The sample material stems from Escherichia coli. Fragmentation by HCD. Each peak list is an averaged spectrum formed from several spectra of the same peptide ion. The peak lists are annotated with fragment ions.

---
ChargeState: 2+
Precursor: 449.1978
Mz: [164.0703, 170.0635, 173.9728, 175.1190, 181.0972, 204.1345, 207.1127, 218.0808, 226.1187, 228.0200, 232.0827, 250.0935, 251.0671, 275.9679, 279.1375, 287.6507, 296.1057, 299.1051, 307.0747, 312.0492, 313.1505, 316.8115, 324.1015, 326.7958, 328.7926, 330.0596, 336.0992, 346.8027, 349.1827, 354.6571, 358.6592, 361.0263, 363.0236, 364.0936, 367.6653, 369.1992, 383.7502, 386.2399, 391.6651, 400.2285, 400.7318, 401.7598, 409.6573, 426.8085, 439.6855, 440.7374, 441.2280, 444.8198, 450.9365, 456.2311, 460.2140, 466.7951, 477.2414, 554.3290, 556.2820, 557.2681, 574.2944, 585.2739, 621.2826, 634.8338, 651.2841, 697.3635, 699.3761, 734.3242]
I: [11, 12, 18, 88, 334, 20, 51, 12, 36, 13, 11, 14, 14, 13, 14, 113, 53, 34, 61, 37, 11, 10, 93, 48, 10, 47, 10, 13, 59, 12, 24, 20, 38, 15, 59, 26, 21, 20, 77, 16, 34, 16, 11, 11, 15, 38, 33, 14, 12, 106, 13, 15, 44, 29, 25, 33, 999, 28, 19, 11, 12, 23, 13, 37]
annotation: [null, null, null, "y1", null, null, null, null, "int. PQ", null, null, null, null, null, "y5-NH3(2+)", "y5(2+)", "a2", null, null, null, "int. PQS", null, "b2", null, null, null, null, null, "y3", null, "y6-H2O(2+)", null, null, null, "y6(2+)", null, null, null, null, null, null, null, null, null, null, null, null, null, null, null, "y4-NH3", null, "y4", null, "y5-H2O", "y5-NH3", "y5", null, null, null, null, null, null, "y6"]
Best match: YC(+57.02)PQSSR 99%
PTMs: carbamidomethylation on C2
Formula: C36H56N12O13S
Calculated mass: 896.3811 Da
Intensity explained: 53%
Bond coverage: 5 of 6
Protein's organism: Escherichia coli
Order not fixed by the main ion series: none